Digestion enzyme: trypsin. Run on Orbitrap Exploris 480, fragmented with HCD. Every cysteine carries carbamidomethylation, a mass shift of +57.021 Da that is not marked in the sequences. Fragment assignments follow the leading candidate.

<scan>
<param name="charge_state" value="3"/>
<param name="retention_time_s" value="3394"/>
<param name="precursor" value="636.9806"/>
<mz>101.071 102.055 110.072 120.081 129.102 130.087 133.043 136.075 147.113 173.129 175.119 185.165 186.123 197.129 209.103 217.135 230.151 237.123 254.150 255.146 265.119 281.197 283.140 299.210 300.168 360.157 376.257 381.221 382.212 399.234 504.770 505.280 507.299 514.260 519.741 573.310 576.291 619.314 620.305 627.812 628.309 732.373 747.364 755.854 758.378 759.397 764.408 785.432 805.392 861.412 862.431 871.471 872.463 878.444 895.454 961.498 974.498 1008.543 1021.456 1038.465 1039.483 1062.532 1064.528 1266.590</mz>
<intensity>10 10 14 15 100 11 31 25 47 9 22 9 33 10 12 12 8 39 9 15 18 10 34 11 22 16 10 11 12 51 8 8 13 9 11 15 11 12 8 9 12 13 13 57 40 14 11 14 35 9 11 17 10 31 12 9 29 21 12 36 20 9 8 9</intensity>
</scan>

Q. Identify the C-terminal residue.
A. K, that is, lysine.

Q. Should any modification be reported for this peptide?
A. No modifications to list.

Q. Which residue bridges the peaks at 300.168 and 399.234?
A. The interval measures 99.066 and matches valine (V), residue mass 99.068.

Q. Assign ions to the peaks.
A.
129.102: y1-H2O+
755.854: y12++
399.234: b4+
147.113: y1+
758.378: b7+
1038.465: y8+
805.392: y13++
283.140: b3-NH3+
186.123: internal GK
133.043: imm(C(cam))
878.444: y7+
300.168: b3+
871.471: b8+
360.157: internal PFD
120.081: imm(F)
507.299: y4+
747.364: y6-NH3+
628.309: b11-H2O++
619.314: y5-NH3+
1021.456: y8-NH3+
382.212: b4-NH3+
519.741: y8++
576.291: y9++
764.408: y6+
381.221: b4-H2O+
130.087: y1-NH3+
102.055: imm(E)
197.129: internal VP
101.071: imm(Q)
376.257: y3+
254.150: y4++
861.412: y7-NH3+
1266.590: y10+
230.151: internal TK

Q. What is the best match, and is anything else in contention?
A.
* NGKVPFDICNQEMTKK, secure, 99%

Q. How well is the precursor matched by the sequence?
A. m/z (calc) = 636.9817; error = -1.8 ppm.

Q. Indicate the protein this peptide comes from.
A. DNA-directed RNA polymerase subunit beta' (rpoC, Q1MIE8, Rhizobium johnstonii), residues 584 to 599 (shared; other genes: 1).